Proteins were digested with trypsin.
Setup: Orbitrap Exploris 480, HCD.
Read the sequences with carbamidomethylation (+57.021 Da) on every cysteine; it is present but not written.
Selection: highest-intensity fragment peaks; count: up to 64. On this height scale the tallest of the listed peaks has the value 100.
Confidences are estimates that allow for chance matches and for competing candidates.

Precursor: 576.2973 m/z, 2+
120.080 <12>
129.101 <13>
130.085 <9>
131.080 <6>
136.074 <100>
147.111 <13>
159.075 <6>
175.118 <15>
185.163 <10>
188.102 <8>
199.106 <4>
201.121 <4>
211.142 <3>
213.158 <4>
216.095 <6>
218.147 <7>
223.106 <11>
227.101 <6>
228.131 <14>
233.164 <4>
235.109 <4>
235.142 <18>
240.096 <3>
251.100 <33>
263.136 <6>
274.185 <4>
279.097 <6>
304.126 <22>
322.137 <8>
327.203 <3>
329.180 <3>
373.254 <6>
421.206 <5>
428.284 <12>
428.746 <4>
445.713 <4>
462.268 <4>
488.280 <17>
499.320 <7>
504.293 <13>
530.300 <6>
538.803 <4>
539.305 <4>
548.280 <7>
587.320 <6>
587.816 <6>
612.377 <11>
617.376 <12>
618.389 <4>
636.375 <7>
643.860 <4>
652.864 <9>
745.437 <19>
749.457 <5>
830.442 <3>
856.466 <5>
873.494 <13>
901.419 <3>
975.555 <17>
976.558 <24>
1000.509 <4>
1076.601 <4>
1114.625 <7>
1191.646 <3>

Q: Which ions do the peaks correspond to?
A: 136.074 imm Y, 175.118 y1, 251.100 a2, 274.185 y2, 279.097 b2, 373.254 y3, 504.293 y4, 617.376 y5, 745.437 y6, 856.466 y7-NH3, 873.494 y7

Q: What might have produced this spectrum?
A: DYQQLMVVR
Probability correct: 99%

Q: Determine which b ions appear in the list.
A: b2.